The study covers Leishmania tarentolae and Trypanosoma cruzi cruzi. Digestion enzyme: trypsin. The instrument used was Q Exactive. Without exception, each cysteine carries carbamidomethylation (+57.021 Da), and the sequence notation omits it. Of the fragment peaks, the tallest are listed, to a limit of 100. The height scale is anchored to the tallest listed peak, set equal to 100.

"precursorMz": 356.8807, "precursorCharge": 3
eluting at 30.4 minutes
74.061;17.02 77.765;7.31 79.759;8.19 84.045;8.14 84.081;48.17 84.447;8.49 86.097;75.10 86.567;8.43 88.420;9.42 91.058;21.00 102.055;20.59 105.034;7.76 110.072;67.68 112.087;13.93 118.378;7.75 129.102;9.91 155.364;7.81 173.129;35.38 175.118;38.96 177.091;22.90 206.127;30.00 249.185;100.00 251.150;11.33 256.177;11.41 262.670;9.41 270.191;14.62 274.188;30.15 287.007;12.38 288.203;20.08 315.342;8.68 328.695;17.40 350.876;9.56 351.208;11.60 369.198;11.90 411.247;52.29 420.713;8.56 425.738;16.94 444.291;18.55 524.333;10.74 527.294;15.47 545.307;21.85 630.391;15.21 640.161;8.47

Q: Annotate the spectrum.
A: 74.061 (immonium T), 86.097 (immonium L/I), 110.072 (immonium H), 112.087 (immonium R-NH3), 175.118 (y1), 206.127 (y3^2), 251.150 (internal LH), 256.177 (b2), 262.670 (y4^2), 274.188 (y2), 350.876 (precursor-H2O^3), 351.208 (precursor-NH3^3), 411.247 (y3), 524.333 (y4), 527.294 (b5-H2O), 545.307 (b5)

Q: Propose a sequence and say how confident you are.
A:
* RVTTSLHVR 0.99

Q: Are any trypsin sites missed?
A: The missed-cleavage count is 1, with no cut after R1.

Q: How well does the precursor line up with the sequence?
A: Theory gives m/z 356.8806; the error is then +0.3 ppm.

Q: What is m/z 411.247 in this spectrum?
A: The signal at m/z 411.247 is annotated y3: the last 3 residues (HVR), charge 1+.